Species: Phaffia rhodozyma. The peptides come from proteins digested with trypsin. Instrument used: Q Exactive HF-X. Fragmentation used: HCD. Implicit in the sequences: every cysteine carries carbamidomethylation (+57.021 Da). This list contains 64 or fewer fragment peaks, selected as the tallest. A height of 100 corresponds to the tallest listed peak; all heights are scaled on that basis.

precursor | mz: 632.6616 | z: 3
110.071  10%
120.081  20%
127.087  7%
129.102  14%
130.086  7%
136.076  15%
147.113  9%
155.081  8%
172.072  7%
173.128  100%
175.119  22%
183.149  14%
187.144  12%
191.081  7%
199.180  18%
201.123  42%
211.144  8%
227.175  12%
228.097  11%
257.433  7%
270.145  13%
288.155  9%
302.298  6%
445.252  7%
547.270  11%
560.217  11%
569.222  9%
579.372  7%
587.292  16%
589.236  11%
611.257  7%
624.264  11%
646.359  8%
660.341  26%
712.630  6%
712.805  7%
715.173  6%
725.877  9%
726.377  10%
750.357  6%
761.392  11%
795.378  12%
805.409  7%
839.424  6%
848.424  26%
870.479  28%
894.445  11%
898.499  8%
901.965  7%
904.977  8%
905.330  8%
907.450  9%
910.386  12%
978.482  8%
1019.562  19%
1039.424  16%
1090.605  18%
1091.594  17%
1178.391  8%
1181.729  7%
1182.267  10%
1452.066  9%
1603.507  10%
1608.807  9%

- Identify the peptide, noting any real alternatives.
  #1 SLSSACSLAFNNEVLKR (0.99)

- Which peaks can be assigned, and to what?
  m/z 175.119: y1
m/z 1019.562: y8
m/z 1090.605: y9
m/z 725.877: y12^2
m/z 761.392: y13^2
m/z 1608.807: y14
m/z 848.424: y15^2
m/z 904.977: y16^2
m/z 201.123: b2
m/z 288.155: b3
m/z 839.424: y15-18^2
m/z 270.145: b3-18
m/z 173.128: a2
m/z 120.081: imm(F)
m/z 726.377: y12^2 isotope

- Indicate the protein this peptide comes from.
  Presequence protease, mitochondrial (A0A0F7SL97), residues 995 to 1011.

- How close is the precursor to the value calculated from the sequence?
  Expected m/z 632.6596; deviation +3.1 ppm.